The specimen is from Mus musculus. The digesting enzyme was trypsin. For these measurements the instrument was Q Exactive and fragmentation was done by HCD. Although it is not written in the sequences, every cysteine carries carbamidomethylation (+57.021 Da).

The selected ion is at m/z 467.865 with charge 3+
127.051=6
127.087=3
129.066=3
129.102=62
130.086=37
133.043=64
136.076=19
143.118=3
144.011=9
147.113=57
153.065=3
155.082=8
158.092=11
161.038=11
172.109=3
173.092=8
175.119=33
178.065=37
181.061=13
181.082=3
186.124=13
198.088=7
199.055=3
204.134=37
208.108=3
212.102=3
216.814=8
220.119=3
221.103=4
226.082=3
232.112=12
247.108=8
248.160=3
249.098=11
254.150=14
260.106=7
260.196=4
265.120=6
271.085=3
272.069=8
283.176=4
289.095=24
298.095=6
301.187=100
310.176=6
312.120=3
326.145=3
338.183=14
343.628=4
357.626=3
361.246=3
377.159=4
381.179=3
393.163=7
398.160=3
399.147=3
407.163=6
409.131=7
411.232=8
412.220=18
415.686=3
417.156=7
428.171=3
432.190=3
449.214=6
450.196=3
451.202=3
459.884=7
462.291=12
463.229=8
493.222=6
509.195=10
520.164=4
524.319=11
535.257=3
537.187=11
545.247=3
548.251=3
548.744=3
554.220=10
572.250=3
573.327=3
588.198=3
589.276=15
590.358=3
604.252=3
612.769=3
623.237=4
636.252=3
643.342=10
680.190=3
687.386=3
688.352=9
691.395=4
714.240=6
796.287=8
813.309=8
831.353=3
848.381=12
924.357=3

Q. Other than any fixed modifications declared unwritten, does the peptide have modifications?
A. No reportable modification.

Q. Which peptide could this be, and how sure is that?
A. CQQHCVCQPGK - 0.99

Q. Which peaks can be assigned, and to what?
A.
int. PG-CO: 127.087
y1-H2O: 129.102
y1-NH3: 130.086
a1: 133.043
y1: 147.113
int. PG: 155.082
y2-H2O: 186.124
y2: 204.134
int. CV-CO: 232.112
int. CV: 260.106
b2-H2O: 271.085
b2-NH3: 272.069
y3-H2O: 283.176
b2: 289.095
int. HC: 298.095
y3: 301.187
b5++: 357.626
b6-H2O++: 398.160
b3-H2O: 399.147
b6++: 407.163
y4-H2O: 411.232
y4-NH3: 412.220
b3: 417.156
y8++: 493.222
b4-NH3: 537.187
y9-NH3++: 548.744
b4: 554.220
y5-NH3: 572.250
y5: 589.276
y10-NH3++: 612.769
y6: 688.352
b5: 714.240
b6-NH3: 796.287
b6: 813.309
y7-NH3: 831.353
y7: 848.381

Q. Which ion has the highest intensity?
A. Peak m/z 301.187 -> y3: the last 3 residues (PGK), charge 1+.

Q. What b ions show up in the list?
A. b2, b3, b4, b5 and b6.

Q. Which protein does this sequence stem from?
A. Mucin-2 (Fcgbp, E9Q9C6), residues 1185 to 1195 (other genes whose proteins hold it: 1).

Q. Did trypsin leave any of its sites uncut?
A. Zero.